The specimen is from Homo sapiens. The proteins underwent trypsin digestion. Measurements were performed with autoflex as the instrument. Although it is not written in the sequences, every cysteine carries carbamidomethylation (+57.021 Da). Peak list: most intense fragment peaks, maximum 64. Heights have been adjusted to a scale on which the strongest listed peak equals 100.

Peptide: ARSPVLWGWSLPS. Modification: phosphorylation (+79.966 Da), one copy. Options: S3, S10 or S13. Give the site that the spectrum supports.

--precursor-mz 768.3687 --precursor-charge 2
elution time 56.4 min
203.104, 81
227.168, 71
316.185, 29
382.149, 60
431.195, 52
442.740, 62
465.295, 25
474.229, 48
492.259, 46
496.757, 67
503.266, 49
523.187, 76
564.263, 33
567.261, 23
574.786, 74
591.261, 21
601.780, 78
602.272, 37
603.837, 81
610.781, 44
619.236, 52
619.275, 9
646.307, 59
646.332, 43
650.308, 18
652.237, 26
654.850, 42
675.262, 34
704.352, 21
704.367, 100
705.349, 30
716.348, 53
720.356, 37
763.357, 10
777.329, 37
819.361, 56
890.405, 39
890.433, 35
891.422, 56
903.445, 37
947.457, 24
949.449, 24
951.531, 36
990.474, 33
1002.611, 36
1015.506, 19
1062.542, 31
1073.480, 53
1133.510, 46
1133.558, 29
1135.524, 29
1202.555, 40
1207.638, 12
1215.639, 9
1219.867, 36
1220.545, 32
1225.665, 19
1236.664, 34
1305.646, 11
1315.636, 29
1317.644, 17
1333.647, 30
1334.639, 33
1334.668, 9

Agreement with b8²⁺ at 474.229, y6 at 646.307 and b9 at 1133.510 is found for S3 but not for S10. The fragment evidence, y2 at 203.104, b8²⁺ at 474.229 and y6 at 646.307, agrees with S3 but not with S13. The site turns out to be S3: ARS(ph)PVLWGWSLPS.

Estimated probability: 99%
Peaks accounted for:
mz,ion
203.104,y2
316.185,y3
474.229,b8²⁺
567.261,b9²⁺
591.261,b5
601.780,b10-H2O²⁺
602.272,b10-NH3²⁺
610.781,b10²⁺
646.307,y6
704.352,b6
890.433,b7
947.457,b8
1133.510,b9
1202.555,b10-H2O
1220.545,b10
1305.646,a11
1315.636,b11-H2O
1333.647,b11
1334.639,b11 iso1